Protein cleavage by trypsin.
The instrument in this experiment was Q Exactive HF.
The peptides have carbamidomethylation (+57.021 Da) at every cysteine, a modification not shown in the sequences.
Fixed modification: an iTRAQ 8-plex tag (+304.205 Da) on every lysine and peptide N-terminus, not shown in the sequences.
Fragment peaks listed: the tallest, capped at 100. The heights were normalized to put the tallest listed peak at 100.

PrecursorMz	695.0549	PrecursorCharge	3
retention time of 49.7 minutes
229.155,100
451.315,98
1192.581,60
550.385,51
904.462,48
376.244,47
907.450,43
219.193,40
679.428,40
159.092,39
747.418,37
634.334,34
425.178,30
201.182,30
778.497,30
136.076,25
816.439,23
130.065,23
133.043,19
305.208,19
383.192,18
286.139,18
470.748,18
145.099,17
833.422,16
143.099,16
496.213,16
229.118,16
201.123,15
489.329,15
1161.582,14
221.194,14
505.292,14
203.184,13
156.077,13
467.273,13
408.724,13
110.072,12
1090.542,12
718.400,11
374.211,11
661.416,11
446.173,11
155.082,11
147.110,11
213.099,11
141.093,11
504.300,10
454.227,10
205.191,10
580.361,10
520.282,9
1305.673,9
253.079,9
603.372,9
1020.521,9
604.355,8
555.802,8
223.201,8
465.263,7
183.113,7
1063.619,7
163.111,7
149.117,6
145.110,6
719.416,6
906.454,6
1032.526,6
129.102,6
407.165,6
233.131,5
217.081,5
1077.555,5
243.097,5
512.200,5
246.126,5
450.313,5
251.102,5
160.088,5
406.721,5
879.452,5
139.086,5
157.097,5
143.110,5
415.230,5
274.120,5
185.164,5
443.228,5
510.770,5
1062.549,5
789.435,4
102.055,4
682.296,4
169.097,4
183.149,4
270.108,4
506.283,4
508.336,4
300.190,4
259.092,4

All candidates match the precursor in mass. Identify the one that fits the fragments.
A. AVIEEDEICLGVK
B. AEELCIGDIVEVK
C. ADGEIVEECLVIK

AEELCIGDIVEVK (B). Matches (b and y ions) = 4 for A, 11 for B and 2 for C.

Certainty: 99%
Fragment matches:
y1: 451.315
b8: 1192.581
y2: 550.385
b5: 907.450
y3: 679.428
b4: 747.418
b3: 634.334
y4: 778.497
imm C(cam): 133.043
internal-IGD: 286.139
b2: 505.292
y3-H2O: 661.416
internal-CIGD: 446.173
b9: 1305.673
b7: 1077.555
a5: 879.452
imm E: 102.055